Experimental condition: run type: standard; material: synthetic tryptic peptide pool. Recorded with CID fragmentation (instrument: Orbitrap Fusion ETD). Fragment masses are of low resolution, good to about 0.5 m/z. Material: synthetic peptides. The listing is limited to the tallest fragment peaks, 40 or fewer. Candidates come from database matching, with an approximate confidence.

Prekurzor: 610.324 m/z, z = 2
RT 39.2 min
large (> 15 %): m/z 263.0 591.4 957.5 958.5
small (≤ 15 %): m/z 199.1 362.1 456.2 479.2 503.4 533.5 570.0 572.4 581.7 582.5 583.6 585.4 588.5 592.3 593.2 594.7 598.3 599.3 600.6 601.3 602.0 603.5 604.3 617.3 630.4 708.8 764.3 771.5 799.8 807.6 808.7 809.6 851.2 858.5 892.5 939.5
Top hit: VDLKFPASVPM[Oxidation]
Certainty: secure, 99%
Monoisotopic mass: 1218.6318 Da
Explained intensity: 64%
Bond coverage: 7 of 10
Neutral mass: 1218.633 Da
Order taken from the database: V1-D2, P6-A7, P10-M11
Marked peaks: 263.0 y2, 362.1 y3, 617.3 y6, 764.3 y7, 892.5 y8, 503.4 y9^2, 456.2 b4, 603.5 b5, 771.5 b7, 858.5 b8, 957.5 b9, 585.4 b5-H2O, 939.5 b9-H2O, 601.3 p-H2O^2, 958.5 b9 isotope